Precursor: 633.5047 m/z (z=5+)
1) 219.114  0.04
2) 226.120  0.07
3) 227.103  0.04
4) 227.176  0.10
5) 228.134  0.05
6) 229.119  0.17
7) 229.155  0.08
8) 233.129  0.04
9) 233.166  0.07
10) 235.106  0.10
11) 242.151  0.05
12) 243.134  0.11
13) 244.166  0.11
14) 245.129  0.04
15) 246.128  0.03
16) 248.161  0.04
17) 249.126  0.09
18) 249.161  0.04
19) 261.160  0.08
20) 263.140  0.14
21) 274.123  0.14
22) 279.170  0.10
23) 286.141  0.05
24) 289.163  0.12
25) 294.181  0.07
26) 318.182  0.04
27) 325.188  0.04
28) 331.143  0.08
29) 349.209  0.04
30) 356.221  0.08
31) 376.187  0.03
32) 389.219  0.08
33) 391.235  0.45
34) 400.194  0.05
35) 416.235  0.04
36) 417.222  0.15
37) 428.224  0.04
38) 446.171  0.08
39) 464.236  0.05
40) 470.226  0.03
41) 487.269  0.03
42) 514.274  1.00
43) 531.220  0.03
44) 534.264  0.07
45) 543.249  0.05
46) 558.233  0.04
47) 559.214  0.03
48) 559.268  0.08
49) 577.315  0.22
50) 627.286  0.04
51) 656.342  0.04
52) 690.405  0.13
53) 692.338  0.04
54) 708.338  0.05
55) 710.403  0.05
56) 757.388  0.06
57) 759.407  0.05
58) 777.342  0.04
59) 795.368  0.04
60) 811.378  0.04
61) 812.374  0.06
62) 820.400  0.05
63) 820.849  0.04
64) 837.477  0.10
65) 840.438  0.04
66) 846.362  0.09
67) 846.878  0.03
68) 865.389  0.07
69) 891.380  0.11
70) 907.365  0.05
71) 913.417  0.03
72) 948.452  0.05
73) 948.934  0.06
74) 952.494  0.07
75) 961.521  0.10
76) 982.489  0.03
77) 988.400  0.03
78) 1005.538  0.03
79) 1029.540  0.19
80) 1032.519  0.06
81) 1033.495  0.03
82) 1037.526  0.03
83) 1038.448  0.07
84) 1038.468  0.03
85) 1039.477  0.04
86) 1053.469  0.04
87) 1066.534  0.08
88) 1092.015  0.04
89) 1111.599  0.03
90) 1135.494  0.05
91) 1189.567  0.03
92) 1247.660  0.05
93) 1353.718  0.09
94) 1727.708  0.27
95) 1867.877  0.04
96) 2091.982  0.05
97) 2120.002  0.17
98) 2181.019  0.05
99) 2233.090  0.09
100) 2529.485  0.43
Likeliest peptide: IC[+57.0215]GLDPSSTLGIYFEVVNQHNAPVPQGGR, carrying a calcium ion in place of two protons (+37.947 Da) at an undetermined site - 0.40
Measured neutral mass: 3162.487 Da
Fragment assignments: 246.128 a2, 249.126 y5-NH3^2, 274.123 b2, 286.141 internal-GLD, 289.163 y3, 294.181 internal-PVP, 325.188 internal-VPQ, 331.143 b3, 400.194 y4-NH3, 417.222 y4, 446.171 internal-C[+57.0215]GLD, 514.274 y5, 710.403 y7, 811.378 y15-H2O^2, 913.417 b9-H2O, 2120.002 y19, 2233.090 y20

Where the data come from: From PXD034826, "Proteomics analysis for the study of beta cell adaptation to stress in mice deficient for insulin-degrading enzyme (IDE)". Species of origin: Mus musculus. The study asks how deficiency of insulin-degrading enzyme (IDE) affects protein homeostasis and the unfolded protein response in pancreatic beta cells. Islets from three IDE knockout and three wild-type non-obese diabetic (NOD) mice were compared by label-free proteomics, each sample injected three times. Sample conditions: strain: NOD; material: pancreatic islets. Protease used: trypsin. Mass spectrometer used: timsTOF. Fragment m/z values are singly charged equivalents where a charge could be assigned, and as recorded otherwise.